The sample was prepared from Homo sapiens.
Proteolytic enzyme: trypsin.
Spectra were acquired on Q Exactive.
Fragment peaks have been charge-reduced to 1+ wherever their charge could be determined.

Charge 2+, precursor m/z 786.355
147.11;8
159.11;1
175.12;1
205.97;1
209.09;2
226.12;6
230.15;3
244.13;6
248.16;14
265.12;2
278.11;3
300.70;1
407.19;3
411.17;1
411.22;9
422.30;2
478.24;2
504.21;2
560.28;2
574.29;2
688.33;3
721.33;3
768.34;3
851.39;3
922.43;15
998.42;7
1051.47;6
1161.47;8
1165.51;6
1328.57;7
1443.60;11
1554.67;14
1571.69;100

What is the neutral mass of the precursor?
1570.695 Da, which is the difference m/z − 1.00728 multiplied by 2.

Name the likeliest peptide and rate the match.
KDYNEAYNYYTK (confidence 0.99)

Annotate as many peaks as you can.
y1 (147.11) | y2 (248.16) | y3 (411.22) | y4 (574.29) | y5 (688.33) | y6 (851.39) | y7 (922.43) | y8 (1051.47) | y9 (1165.51) | y10 (1328.57) | y11 (1443.60) | b2 (244.13) | b3 (407.19) | b8 (998.42) | b9 (1161.47) | y2-H2O (230.15) | b2-H2O (226.12) | b4-NH3 (504.21) | prec (1571.69) | int. YT (265.12) | int. YN (278.11)